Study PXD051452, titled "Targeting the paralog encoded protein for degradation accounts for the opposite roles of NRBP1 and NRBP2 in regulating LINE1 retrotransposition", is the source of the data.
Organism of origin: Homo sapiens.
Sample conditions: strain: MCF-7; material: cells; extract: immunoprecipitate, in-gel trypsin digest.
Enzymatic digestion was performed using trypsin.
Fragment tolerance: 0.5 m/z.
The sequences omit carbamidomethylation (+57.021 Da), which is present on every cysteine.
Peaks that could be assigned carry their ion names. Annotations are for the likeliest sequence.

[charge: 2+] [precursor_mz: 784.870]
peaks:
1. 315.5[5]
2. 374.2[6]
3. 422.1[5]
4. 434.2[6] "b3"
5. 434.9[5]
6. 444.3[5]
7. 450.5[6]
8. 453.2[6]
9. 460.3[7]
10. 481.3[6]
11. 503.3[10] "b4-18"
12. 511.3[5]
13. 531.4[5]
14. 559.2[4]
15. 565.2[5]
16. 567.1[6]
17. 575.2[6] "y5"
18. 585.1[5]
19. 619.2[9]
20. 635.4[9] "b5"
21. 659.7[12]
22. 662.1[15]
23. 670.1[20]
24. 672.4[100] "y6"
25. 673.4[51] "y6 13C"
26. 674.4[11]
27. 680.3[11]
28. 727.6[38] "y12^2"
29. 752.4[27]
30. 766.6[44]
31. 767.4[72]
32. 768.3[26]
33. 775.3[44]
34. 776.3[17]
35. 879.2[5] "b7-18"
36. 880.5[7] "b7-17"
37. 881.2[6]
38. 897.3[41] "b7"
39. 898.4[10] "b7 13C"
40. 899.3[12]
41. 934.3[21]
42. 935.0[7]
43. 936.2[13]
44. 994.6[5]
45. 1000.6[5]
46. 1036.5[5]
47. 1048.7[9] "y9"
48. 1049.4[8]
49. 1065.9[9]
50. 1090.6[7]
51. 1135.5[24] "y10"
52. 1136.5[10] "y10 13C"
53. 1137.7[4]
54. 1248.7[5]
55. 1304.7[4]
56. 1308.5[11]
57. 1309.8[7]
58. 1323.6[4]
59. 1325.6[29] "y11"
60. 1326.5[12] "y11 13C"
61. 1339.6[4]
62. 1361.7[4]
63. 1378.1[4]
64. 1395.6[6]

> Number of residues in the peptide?
The peptide is 13 residues long.

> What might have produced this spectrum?
DKW(kyn)SNFDPTGLER, probability 0.90

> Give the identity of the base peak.
Ion: y6. m/z: 672.4. Corresponds to the last 6 residues (PTGLER), charge 1+.

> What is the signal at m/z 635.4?
The peak at m/z 635.4 belongs to b5, i.e. the first 5 residues (DKWSN), charge 1+.

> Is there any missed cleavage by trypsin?
1 altogether: after K2.